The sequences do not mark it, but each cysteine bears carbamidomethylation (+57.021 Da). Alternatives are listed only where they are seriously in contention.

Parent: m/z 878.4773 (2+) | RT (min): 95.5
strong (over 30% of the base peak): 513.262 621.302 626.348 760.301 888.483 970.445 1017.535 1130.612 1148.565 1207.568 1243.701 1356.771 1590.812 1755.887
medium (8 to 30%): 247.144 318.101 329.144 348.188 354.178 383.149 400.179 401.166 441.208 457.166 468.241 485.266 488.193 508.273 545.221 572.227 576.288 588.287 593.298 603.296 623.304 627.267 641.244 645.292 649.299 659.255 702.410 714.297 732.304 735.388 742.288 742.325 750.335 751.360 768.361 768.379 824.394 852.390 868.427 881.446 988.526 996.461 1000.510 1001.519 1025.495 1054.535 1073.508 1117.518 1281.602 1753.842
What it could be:
- VNDAIIIEWVNQTLK (99%)
Mods: none | Formula: C80H130N20O24 | Matched intensity: 39% | From protein: Plastin-1 (PLS1, A6H742) | Location: 518-532 | Organism: Bos taurus | Observed mass: 1754.940 Da
Matched peaks: 702.410 y(6), 888.483 y(7), 1017.535 y(8), 1130.612 y(9), 1243.701 y(10), 1356.771 y(11), 329.144 b(3), 400.179 b(4), 513.262 b(5), 626.348 b(6), 1054.535 b(9), 1000.510 y(8)-NH3, 383.149 b(4)-NH3, 485.266 a(5)

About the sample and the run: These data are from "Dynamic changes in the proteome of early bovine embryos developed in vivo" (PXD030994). Sample source (organism): Bos taurus. The study follows proteome changes across preimplantation development of bovine embryos produced in vivo in superovulated, inseminated donor cows. Pools of embryos at successive stages (8-12 cell, morula, compact morula, blastocyst in these runs) were compared by label-free spectral counting, with pairwise comparisons between consecutive stages. The digest was prepared with trypsin. The peptides were measured on timsTOF Pro.